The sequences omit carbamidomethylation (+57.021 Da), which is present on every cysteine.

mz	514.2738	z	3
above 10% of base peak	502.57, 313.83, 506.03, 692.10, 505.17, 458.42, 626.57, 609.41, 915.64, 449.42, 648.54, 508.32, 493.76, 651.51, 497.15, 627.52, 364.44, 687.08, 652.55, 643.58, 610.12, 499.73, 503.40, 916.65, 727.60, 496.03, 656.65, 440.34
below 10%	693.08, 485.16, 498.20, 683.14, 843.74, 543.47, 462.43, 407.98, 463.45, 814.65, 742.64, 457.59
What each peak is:
ion	m/z
y4	458.42
y6	626.57
y6++	313.83
y7++	364.44
y12++	656.65
y13++	692.10
b8	814.65
b8++	407.98
b9	915.64
y4-H2O	440.34
b9-H2O++	449.42
y7 or y14++	727.60
b9 isotope	916.65
Top candidate: SAADRDPTTPAGIIR
Probability correct: 0.99
Close rivals: none found
Modified residues: none
Formula: C64H109N21O23
Calculated mass: 1539.8005 Da
Precursor error: -0.6 ppm
Matched intensity: 38%
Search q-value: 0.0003
Neutral mass: 1539.800 Da
Stretches of unproven order: S1-A2, D4-T8, P10-A11, G12-R15

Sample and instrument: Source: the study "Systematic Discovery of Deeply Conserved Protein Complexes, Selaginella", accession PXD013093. The sample comes from Selaginella moellendorffii. Sample conditions: run type: fraction series; material: green tissue; extract: native protein extract, size exclusion chromatography; fraction: SEC fraction 30. Peptides were produced with trypsin as the protease. Acquisition was done on Orbitrap Fusion Lumos. Fragments were measured at unit resolution, so match them within 0.5 m/z.